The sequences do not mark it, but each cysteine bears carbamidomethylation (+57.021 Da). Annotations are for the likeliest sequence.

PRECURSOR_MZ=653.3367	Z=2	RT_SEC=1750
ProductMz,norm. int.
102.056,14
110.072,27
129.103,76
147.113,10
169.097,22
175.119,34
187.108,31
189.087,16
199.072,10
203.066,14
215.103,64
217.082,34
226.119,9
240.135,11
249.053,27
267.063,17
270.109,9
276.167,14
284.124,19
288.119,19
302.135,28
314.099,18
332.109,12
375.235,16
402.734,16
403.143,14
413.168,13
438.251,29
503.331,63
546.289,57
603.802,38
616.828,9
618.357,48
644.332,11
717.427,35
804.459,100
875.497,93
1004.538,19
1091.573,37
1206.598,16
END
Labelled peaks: y1 at 175.119, y2 at 276.167, y3 at 375.235, y4 at 503.331, y5 at 618.357, y6 at 717.427, y7 at 804.459, y7++ at 402.734, y8 at 875.497, y8++ at 438.251, y9 at 1004.538, y10 at 1091.573, y10++ at 546.289, y11 at 1206.598, y11++ at 603.802, b2 at 215.103, b3 at 302.135, b3-H2O at 284.124, b4-H2O at 413.168, a2 at 187.108, p-H2O++ at 644.332, SE-CO internal at 189.087, SE-H2O internal at 199.072, DS internal at 203.066, SE internal at 217.082, SEA-H2O internal at 270.109, SEA internal at 288.119, DSE-H2O internal at 314.099, DSE internal at 332.109, imm E at 102.056
Call: VDSEASVDKVTR
Estimated confidence: 99%
Modified residues: none
Calculated monoisotopic mass: 1304.6572 Da
Share of listed intensity explained: 81%
From protein: Delta-1-pyrroline-5-carboxylate synthase (ALDH18A1, P54886)
Location: 588-599
Protein's organism: Homo sapiens
Order not fixed by the main ion series: none

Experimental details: Derived from Homo sapiens. Which fragmentation method? HCD.